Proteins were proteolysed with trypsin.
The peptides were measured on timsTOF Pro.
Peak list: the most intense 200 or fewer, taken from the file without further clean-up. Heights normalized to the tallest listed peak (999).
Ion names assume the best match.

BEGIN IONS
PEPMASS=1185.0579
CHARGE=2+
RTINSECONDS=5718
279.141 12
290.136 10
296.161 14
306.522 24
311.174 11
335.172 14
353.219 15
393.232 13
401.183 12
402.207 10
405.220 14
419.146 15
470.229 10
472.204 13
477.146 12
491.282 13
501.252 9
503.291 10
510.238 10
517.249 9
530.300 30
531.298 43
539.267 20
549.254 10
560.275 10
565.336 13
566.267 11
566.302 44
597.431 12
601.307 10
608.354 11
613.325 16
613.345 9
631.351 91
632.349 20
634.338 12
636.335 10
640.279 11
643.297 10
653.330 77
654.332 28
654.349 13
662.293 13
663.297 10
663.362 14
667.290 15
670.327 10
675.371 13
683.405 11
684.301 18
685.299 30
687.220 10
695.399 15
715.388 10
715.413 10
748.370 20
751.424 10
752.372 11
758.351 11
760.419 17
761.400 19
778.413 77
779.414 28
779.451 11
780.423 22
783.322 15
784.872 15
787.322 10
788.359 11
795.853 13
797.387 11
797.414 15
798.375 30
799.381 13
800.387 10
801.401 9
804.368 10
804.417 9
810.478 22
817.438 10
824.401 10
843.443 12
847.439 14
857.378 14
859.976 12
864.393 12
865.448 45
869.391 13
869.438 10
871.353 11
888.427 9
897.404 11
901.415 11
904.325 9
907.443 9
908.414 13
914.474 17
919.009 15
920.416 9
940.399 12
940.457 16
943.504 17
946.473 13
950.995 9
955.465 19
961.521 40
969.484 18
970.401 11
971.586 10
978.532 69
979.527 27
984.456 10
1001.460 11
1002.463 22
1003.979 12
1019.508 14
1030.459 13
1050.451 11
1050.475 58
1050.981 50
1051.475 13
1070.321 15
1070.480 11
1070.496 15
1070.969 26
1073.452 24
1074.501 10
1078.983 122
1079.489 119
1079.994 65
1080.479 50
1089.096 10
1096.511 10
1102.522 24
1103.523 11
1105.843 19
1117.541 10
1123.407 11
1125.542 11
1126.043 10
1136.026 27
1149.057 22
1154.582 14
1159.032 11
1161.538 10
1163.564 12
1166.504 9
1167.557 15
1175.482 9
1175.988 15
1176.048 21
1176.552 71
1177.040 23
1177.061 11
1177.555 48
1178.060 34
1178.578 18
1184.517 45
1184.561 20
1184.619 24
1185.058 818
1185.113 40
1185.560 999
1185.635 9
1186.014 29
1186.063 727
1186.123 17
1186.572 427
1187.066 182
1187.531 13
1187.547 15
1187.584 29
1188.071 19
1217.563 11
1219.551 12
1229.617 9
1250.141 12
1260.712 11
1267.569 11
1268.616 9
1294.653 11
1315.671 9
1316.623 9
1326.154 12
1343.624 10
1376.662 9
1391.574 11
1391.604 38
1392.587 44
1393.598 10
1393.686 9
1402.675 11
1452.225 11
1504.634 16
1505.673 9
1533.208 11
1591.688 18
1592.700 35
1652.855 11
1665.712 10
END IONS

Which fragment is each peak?
precursor 2+ isotope at 1185.56, precursor 2+ at 1185.06, precursor 2+ 2nd isotope at 1186.06, precursor 2+ 3rd isotope at 1186.57, y18 2+ at 1078.98, y18 2+ isotope at 1079.49, b6 at 631.35, y5 at 653.33, b7 at 778.41, precursor-NH3 2+ at 1176.55, b9 at 978.53, y18 2+ 2nd isotope at 1079.99, y17 2+ at 1050.48, y17 2+ isotope at 1050.98, b8 at 865.45, y4 at 566.30, y11 at 1391.60, b5 at 530.30, y5 isotope at 654.33, b7 isotope at 779.41, b9 isotope at 979.53, y9 at 1102.52, b7 2nd isotope at 780.42, precursor-H2O 2+ at 1176.05, b6 isotope at 632.35, y13 at 1591.69, b7-H2O at 760.42, b6-H2O at 613.33, b8-H2O at 847.44, y17 2+ 2nd isotope at 1051.48, y18-NH3 2+ at 1070.48, y8 at 1001.46, precursor-NH3 2+ isotope at 1177.06, y7-NH3 at 897.40, y9 isotope at 1103.52, y10 at 1217.56, y8-NH3 at 984.46, y15 2+ at 920.42

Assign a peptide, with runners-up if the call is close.
VLGPYTFSIC(pam)DTSNFSDYIR
Assignment confidence: 99%

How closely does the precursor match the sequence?
Error -1.4 ppm vs. calculated m/z 1185.0596.

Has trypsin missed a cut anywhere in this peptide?
No missed cleavages.